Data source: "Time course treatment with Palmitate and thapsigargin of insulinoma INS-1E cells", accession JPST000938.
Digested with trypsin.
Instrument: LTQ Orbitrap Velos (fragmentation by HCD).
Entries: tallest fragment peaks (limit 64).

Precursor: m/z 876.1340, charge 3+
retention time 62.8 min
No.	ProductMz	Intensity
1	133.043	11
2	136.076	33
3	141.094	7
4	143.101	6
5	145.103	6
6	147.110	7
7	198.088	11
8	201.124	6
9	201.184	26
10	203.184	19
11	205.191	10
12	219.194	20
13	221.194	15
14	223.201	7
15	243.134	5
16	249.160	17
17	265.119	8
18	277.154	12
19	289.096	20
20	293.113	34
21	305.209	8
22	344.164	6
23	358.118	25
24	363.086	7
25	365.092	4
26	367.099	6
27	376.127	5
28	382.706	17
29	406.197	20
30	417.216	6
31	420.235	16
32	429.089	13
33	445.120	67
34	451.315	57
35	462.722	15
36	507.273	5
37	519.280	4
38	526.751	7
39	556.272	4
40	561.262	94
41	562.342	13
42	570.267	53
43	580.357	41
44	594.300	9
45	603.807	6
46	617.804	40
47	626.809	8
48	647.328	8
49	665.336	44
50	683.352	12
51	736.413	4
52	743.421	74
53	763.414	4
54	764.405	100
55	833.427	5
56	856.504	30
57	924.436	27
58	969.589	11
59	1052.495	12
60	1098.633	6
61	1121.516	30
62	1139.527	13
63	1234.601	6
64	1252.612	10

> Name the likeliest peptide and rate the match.
(+304.21)-DSSAVC(+57.02)QSLLYELLYEK(+304.21), 99%

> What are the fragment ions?
133.043 [imm. C(cam)], 136.076 [imm. Y], 201.124 [SL internal], 243.134 [EL internal], 249.160 [LY-CO internal], 265.119 [YE-CO internal], 277.154 [LY internal], 289.096 [C(+57.02)Q internal], 293.113 [YE internal], 305.209 [whole tag], 358.118 [C(+57.02)QS-H2O internal], 376.127 [C(+57.02)QS internal], 406.197 [LYE internal], 420.235 [b1], 451.315 [y1], 507.273 [b2], 519.280 [LLYE internal], 562.342 [y2-H2O], 580.357 [y2], 594.300 [b3], 647.328 [b4-H2O], 665.336 [b4], 736.413 [a5], 743.421 [y3], 764.405 [b5], 856.504 [y4], 924.436 [b6], 969.589 [y5], 1052.495 [b7], 1098.633 [y6], 1121.516 [b8-H2O], 1139.527 [b8], 1234.601 [b9-H2O], 1252.612 [b9]

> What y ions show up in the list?
y1, y2, y3, y4, y5 and y6.

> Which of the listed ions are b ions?
b1, b2, b3, b4, b5, b6, b7, b8 and b9.